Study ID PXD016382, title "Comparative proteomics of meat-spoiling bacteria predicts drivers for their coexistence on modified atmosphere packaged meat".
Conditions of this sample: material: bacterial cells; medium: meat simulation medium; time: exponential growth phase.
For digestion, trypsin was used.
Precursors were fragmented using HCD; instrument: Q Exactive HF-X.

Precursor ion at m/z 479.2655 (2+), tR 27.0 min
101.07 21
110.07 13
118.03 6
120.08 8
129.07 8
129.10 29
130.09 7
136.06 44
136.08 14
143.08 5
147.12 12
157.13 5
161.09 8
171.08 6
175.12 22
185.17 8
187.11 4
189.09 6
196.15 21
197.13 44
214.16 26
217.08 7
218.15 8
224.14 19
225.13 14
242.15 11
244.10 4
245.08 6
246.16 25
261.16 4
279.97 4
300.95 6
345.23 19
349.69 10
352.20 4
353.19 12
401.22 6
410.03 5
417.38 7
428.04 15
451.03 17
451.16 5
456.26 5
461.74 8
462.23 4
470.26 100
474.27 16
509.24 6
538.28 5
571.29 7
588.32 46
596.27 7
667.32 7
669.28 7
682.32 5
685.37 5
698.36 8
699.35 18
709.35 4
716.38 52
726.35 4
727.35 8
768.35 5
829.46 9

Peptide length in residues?
Its length is 8 residues.

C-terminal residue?
Arginine, written R.

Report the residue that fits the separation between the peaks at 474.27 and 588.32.
Taking the difference yields 114.05, in agreement with asparagine (N), residue mass 114.04.

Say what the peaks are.
175.12: y1 +R
246.16: y2 +A
345.23: y3 +V
474.27: y4 +E
588.32: y5 +N
716.38: y6 +Q
829.46: y7 +L
242.15: b2 +QL
456.26: y4-H2O
571.29: y5-NH3
698.36: y6-H2O
699.35: y6-NH3
349.69: y6-H2O++
224.14: b2-H2O
225.13: b2-NH3
352.20: b3-H2O
353.19: b3-NH3
596.27: b5-NH3
101.07: a1
214.16: a2
470.26: p-H2O++
244.10: int(NE)

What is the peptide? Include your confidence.
QLQNEVAR - confident, 99%

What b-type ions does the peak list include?
b2.

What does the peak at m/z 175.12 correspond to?
m/z 175.12 is assigned as y1, that is, the last residue (R), charge 1+.

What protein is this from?
Cell division regulator GpsB (gpsB, A0AB35FZB7, Leuconostoc gelidum), residues 50 to 57 (not unique: other genes encoding it, 2).

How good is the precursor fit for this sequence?
+13.0 ppm, based on a calculated m/z of 479.2592.